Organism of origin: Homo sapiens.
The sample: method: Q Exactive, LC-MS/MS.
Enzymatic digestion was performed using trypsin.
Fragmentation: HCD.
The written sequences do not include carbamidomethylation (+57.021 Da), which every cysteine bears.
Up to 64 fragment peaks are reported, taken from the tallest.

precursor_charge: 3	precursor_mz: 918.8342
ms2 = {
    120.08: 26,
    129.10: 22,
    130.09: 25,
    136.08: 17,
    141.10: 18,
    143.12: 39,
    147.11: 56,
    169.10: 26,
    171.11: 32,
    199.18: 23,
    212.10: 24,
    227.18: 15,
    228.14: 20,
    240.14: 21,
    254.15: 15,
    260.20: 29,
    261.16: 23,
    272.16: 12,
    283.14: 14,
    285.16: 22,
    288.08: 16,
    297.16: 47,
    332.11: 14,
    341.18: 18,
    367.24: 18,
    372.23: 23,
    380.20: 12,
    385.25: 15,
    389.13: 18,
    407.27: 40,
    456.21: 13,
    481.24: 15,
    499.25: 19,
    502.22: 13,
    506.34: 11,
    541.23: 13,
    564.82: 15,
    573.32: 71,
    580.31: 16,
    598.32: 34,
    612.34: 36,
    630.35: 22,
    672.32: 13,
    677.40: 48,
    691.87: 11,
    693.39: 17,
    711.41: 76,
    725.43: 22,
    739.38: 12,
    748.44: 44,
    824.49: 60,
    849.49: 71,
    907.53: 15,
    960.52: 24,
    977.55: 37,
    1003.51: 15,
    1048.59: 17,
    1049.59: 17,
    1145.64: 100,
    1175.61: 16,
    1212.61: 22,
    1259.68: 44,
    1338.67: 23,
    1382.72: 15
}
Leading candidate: VPAATSAIITN(deam)DGIGINPAQTAGNVFLK [98%]
PTMs: deamidation on N11
Elemental formula: C122H200N32O40
Calculated monoisotopic mass: 2753.4600 Da
Precursor error: +7.5 ppm
Explained intensity: 82%
Bonds covered: 16 of 27
Species: Homo sapiens
Measured neutral mass: 2753.481 Da
Fragment assignments:
120.08	immonium F
129.10	y(1)-H2O
130.09	y(1)-NH3
141.10	int(PA-CO)
143.12	int(GI-CO)
147.11	y(1)
169.10	int(PA)
171.11	int(GI)
199.18	int(II-CO)
212.10	int(NP)
227.18	int(II)
228.14	int(IN)
240.14	int(PAA)
254.15	int(SAI-H2O)
260.20	y(2)
272.16	int(SAI)
283.14	int(NPA)
285.16	int(GIN)
288.08	int(N(deam)DG)
297.16	int(PAQ)
332.11	int(TN(deam)D)
341.18	int(PAAT)
385.25	int(SAII)
389.13	int(TN(deam)DG)
407.27	y(3)
499.25	int(PAATSA)
506.34	y(4)
573.32	y(11)++
580.31	b(7)-H2O
598.32	b(7)
630.35	y(12)++
677.40	y(6)
693.39	b(8)-H2O
711.41	b(8)
748.44	y(7)
824.49	b(9)
849.49	y(8)
907.53	b(10)-H2O
960.52	y(9)-NH3
977.55	y(9)
1048.59	y(10)
1049.59	y(10) 13C
1145.64	y(11)
1212.61	b(13)
1259.68	y(12)
1382.72	b(15)